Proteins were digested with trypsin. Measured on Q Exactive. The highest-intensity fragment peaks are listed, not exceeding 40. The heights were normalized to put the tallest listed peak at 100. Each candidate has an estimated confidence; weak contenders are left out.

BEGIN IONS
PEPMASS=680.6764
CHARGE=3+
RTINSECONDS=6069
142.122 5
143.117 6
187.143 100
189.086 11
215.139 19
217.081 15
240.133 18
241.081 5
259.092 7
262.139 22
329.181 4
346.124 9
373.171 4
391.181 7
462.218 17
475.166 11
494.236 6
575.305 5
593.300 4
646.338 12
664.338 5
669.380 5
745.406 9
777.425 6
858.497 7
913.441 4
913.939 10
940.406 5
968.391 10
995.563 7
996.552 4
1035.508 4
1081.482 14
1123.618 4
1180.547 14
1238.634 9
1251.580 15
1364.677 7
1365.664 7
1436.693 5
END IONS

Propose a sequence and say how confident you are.
TLSEEEIDQHLVAIAEKD - very high

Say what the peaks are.
187.143 (a2); 189.086 (int. SE-CO); 215.139 (b2); 217.081 (int. SE); 241.081 (int. EE-H2O); 259.092 (int. EE); 262.139 (y2); 329.181 (int. AEK); 346.124 (int. SEE); 373.171 (y3-H2O); 391.181 (y3); 462.218 (y4); 475.166 (int. SEEE); 494.236 (int. IDQH); 575.305 (y5); 646.338 (y6); 745.406 (y7); 858.497 (y8); 913.441 (y16²⁺); 1238.634 (y11)

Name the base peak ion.
Peak m/z 187.143 -> a2: the first 2 residues (TL), charge 1+, minus CO.